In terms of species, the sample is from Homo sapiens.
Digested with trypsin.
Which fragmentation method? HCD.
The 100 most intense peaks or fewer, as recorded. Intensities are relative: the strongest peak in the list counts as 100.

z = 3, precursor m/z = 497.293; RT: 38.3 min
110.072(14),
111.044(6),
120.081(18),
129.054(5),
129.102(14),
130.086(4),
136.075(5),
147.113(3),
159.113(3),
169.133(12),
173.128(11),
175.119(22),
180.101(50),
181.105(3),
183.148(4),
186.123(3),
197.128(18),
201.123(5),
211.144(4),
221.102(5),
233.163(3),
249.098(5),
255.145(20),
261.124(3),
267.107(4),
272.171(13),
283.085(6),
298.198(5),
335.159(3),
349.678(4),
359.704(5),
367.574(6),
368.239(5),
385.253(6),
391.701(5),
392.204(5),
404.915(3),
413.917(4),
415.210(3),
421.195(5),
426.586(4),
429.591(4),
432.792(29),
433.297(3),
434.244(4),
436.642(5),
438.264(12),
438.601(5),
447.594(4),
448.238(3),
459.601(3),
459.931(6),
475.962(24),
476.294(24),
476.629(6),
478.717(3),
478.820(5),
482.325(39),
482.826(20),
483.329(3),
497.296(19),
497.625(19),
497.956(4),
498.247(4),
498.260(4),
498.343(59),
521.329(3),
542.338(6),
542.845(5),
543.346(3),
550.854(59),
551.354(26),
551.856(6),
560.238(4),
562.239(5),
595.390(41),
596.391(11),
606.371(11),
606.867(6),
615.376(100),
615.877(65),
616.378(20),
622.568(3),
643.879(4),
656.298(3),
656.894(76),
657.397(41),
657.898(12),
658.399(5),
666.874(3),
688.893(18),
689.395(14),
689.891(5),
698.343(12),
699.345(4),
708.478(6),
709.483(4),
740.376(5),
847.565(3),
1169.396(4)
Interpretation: LM(+15.99)EHVRLPLLPR, 0.99
Mods: oxidation on M2
Molecular formula: C67H116N20O16S
Share of listed intensity explained: 70%
Bond coverage: 10 of 11
Precursor neutral mass: 1488.857 Da
Order not fixed by the main ion series: P8-L9
Identified fragments: y1 = 175.12, y2 = 272.17, y3 = 385.25, y5 = 595.39, y5^2 = 298.20, y6 = 708.48, y7^2 = 432.79, y8^2 = 482.33, y9^2 = 550.85, y9^3 = 367.57, y10^2 = 615.38, y11^2 = 688.89, y11^3 = 459.60, b2 = 261.12, b6^2 = 391.70, y2-NH3 = 255.15, y9-NH3^2 = 542.34, y10-H2O^2 = 606.37, y11-CH4SO^2 = 656.89, b2-CH4SO = 197.13, precursor-CH4SO^3 = 475.96, precursor^3 = 497.30, int LP-CO = 183.15, int LP = 211.14, int EH-H2O = 249.10, int EH = 267.11, immonium H = 110.07, y7^2 M+1 = 433.30, precursor-CH4SO^3 M+1 = 476.29, precursor-CH4SO^3 M+2 = 476.63, y8^2 M+1 = 482.83, y8^2 M+2 = 483.33, precursor^3 M+1 = 497.63, precursor^3 M+2 = 497.96, y9-NH3^2 M+1 = 542.85, y9-NH3^2 M+2 = 543.35, y9^2 M+1 = 551.35, y9^2 M+2 = 551.86, y5 M+1 = 596.39, y10-H2O^2 M+1 = 606.87, y10^2 M+1 = 615.88, y10^2 M+2 = 616.38, y11-CH4SO^2 M+1 = 657.40, y11-CH4SO^2 M+2 = 657.90, y11-CH4SO^2 M+3 = 658.40, y11^2 M+1 = 689.40, y11^2 M+2 = 689.89, y6 M+1 = 709.48